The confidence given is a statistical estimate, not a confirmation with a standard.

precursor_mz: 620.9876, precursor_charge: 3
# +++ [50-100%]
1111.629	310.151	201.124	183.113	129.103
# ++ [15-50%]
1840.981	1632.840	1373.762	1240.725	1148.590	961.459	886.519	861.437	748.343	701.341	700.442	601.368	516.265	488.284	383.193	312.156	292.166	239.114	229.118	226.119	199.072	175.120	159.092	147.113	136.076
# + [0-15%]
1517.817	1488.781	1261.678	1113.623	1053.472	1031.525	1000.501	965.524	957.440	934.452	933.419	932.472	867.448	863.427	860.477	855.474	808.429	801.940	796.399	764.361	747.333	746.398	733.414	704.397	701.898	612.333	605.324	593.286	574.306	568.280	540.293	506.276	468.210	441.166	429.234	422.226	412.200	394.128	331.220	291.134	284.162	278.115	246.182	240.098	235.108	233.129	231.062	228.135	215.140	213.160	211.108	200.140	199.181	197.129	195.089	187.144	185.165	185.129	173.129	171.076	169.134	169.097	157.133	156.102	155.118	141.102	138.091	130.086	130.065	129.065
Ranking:
  EVN[+0.9840]DYKPQWVLNQVK | firm
Formula: C85H129N21O26
Calculated mass: 1859.9418 Da
Annotated peaks:
- 147.113: y(1)
- 246.182: y(2)
- 488.284: y(4)
- 601.368: y(5)
- 700.442: y(6)
- 886.519: y(7)
- 1111.629: y(9)
- 701.898: y(11) 2+
- 1517.817: y(12)
- 1632.840: y(13)
- 229.118: b(2)
- 129.103: y(1)-H2O
- 130.086: y(1)-NH3
- 211.108: b(2)-H2O
- 441.166: b(4)-H2O
- 957.440: b(8)-H2O
- 201.124: a(2)
- 394.128: int N[+0.9840]DY
- 412.200: int PQW
- 540.293: int KPQW
- 136.076: Y immonium
- 159.092: W immonium

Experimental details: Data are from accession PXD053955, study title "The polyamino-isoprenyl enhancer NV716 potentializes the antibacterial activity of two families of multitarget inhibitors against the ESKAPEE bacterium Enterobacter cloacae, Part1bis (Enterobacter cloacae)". Species sampled: Enterobacter cloacae. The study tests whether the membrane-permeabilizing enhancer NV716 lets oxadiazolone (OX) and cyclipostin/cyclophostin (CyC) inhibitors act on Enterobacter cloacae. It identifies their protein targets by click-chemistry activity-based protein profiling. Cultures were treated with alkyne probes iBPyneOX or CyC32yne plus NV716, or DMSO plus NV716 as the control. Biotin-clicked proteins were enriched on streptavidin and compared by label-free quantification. Sample conditions: strain: ATCC 23355; material: cell lysate; extract: streptavidin enrichment of click-labelled proteins. The proteins were cleaved with trypsin. Mass spectrometer: Q Exactive Plus. Charge deconvolution was applied to those fragments whose charge was readable.